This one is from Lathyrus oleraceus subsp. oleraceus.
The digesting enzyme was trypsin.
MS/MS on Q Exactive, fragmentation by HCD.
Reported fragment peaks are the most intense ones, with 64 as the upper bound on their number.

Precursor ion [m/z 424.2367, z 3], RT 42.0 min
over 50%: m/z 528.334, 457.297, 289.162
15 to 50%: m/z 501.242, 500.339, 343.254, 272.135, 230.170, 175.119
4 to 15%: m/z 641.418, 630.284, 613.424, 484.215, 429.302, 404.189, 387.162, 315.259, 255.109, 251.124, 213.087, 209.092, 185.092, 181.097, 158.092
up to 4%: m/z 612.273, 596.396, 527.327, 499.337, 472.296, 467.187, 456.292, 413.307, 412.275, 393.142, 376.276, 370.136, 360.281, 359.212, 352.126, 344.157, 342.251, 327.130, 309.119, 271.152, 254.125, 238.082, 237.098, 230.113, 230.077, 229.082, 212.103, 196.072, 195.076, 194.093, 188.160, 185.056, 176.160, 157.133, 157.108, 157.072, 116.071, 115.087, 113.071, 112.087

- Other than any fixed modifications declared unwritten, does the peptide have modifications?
  Modified: yes (a TMT 6/10/11-plex tag on the N-terminus).

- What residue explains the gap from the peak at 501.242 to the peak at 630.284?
  The interval measures 129.042 and matches glutamate (E), residue mass 129.043.

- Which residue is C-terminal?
  Arginine (R).

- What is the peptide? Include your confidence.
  {"(tmt)-LNALEPDNR": "almost certain, 99%"}

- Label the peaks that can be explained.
  imm. R-NH3 112.087; y_1-H2O 157.108; y_1-NH3 158.092; y_1 175.119; internal PD-CO 185.092; internal PD 213.087; internal DN 230.077; cleaved tag 230.170; y_4++ 251.124; y_2-H2O 271.152; y_2-NH3 272.135; y_2 289.162; a_1 315.259; internal PDN 327.130; b_1 343.254; y_3-NH3 387.162; y_3 404.189; a_2 429.302; b_2 457.297; y_4-NH3 484.215; a_3 500.339; y_4 501.242; b_3 528.334; y_5-H2O 612.273; a_4 613.424; y_5 630.284; b_4 641.418

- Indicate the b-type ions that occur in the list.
  b1, b2, b3 and b4.

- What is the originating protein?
  Legumin A2 (LEGA2, P15838, Pisum sativum), residues 37 to 45.